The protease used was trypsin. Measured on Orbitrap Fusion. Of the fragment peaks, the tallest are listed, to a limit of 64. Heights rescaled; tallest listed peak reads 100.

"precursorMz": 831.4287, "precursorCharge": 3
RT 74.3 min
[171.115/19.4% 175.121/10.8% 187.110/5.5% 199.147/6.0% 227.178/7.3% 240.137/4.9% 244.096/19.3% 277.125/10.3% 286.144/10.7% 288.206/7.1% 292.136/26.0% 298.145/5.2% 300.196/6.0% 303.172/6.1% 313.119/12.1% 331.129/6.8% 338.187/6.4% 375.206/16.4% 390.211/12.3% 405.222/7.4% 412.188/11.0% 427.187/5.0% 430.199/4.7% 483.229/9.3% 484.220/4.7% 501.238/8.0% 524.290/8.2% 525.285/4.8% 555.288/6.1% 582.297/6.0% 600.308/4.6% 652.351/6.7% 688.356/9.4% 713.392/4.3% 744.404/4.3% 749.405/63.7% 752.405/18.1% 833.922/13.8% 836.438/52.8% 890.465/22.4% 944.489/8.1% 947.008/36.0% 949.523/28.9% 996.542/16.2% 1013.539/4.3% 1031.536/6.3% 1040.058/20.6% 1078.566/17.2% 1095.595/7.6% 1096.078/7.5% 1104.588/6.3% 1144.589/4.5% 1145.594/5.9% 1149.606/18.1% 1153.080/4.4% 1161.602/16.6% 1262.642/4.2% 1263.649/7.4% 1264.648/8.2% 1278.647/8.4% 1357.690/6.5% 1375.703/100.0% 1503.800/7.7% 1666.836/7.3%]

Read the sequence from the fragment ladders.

Since the precursor at m/z 831.4287 has charge 3+, its neutral mass is 2491.264 Da.

y ions in order from the C-terminus, measured from water plus a proton (19.018):
y1 175.121: +156.103 = R
y2 338.187: +163.066 = Y
y4 524.290: +186.103 = a gap that could be S + V
y5 652.351: +128.061 = Q
y6 749.405: +97.054 = P
y7 836.438: +87.033 = S
y8 949.523: +113.085 = L/I
y9 1078.566: +129.043 = E
y10 1149.606: +71.040 = A
y11 1278.647: +129.041 = E
y12 1375.703: +97.056 = P
y13 1503.800: +128.097 = K
y14 1666.836: +163.036 = M(+31.99)
Step from the final y ion to the whole peptide (MH+): 825.44 = unidentified residues

b series | from N-terminus | start H+ (1.007):
b2 171.115: +170.108 = a gap that could be A + V, or G + L/I
b3 286.144: +115.029 = D
b5 501.238: +215.094 = a gap that could be N + T, or Q + S
b6 600.308: +99.070 = V
b7 713.392: +113.084 = L/I

Across the two ladders, b 713.392 to the complement of y 1666.836: 113.05 = L/I

What the steps support is <gap 170.108>D<gap 215.094>VLLM(diox)KPEAELSPQ<gap 186.103>YR; they leave the rest open. Mass does not tell L from I, so L stands for either.

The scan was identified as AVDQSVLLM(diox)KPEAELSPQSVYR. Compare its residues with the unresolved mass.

- AV: calculated 170.106, observed 170.108
- QS: calculated 215.091, observed 215.094
- SV: calculated 186.100, observed 186.103
Total: 2491.263 Da calculated, 2491.264 Da from the precursor.

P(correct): 90%
Ions assigned: 175.121 = y(1), 338.187 = y(2), 524.290 = y(4), 652.351 = y(5), 749.405 = y(6), 375.206 = y(6)^2+, 836.438 = y(7), 949.523 = y(8), 1078.566 = y(9), 1149.606 = y(10), 1278.647 = y(11), 1375.703 = y(12), 688.356 = y(12)^2+, 1503.800 = y(13), 752.405 = y(13)^2+, 1666.836 = y(14), 833.922 = y(14)^2+, 890.465 = y(15)^2+, 947.008 = y(16)^2+, 996.542 = y(17)^2+, 1040.058 = y(18)^2+, 1161.602 = y(20)^2+, 171.115 = b(2), 286.144 = b(3), 501.238 = b(5), 600.308 = b(6), 713.392 = b(7), 1357.690 = y(12)-H2O, 1031.536 = y(18)-NH3^2+, 1153.080 = y(20)-NH3^2+, 483.229 = b(5)-H2O, 582.297 = b(6)-H2O, 187.110 = SV internal, 227.178 = LL internal, 244.096 = DQ internal, 277.125 = LM(diox) internal, 292.136 = M(diox)K internal, 298.145 = PEA internal, 300.196 = SVL internal, 313.119 = DQS-H2O internal, 331.129 = DQS internal, 390.211 = LLM(diox) internal, 405.222 = LM(diox)K internal, 427.187 = PEAE internal, 430.199 = VDQS internal